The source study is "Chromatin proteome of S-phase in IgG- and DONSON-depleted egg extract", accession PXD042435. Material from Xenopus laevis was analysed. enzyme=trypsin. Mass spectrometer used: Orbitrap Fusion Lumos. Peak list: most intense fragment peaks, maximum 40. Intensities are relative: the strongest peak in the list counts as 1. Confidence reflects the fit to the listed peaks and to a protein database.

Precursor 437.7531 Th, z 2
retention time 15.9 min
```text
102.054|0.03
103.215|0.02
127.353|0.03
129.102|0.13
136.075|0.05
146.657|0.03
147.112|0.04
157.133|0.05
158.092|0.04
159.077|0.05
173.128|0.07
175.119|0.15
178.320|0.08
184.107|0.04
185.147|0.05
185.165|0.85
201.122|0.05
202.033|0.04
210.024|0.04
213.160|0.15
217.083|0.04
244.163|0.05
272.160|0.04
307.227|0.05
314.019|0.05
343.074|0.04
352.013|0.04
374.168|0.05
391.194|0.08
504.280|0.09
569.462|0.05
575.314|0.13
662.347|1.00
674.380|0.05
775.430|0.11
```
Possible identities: {"VISALSER": "very high"}
Modified residues: none | Mass error: -0.4 ppm | Backbone bonds with an ion: 6 of 7 | Precursor neutral mass: 873.492 Da | Order not shown by the fragments: S6-E7
Annotated peaks:
662.347 → y_6
185.165 → a_2
213.160 → b_2
175.119 → y_1
575.314 → y_5
775.430 → y_7
504.280 → y_4
391.194 → y_3
173.128 → internal-IS-CO
374.168 → y_3-NH3
159.077 → internal-SA
201.122 → internal-IS
272.160 → internal-ISA
158.092 → y_1-NH3
217.083 → internal-SE
102.054 → E immonium